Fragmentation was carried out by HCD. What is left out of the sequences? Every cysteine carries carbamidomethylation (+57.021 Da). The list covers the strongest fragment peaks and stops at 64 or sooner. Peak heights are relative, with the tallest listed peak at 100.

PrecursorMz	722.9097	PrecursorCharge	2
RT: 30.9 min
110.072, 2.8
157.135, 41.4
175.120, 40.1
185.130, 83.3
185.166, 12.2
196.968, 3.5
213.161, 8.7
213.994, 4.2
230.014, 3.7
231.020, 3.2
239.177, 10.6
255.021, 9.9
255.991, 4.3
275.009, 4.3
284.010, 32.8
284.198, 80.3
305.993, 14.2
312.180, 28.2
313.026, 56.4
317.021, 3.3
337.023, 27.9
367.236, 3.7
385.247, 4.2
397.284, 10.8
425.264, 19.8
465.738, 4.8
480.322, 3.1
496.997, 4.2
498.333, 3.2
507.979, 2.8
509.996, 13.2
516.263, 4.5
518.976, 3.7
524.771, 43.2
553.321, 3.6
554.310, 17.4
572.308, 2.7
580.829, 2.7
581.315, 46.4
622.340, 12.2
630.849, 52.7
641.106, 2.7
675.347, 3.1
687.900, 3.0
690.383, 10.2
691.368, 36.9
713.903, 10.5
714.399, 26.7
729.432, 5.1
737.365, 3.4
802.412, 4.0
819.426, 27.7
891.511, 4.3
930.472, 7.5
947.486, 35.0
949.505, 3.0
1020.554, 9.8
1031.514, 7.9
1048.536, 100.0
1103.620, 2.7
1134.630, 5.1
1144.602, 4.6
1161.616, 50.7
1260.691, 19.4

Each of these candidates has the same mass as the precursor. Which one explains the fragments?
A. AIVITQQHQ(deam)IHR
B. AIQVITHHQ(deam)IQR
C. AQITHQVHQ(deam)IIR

Best fit: A
b and y ions matched: 19 for A, 5 for B and 1 for C.

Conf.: 99%
Peak identities: y_8 1048.536, b_2 185.130, b_3 284.198, y_10²⁺ 630.849, y_9 1161.616, y_9²⁺ 581.315, y_8²⁺ 524.771, a_2 157.135, y_1 175.120, y_5 691.368, y_7 947.486, y_2 312.180, y_6 819.426, p-NH3²⁺ 714.399, y_3 425.264, y_10 1260.691, y_4 554.310, y_10-NH3²⁺ 622.340, internal IV-CO 185.166, b_4 397.284, p-H2O²⁺ 713.903, b_9 1020.554, internal IV 213.161, y_8-NH3 1031.514, y_7-NH3²⁺ 465.738, y_9-NH3 1144.602, y_8-NH3²⁺ 516.263, b_8 891.511, b_5 498.333, b_5-H2O 480.322, immonium H 110.072, y_9-H2O²⁺ 572.308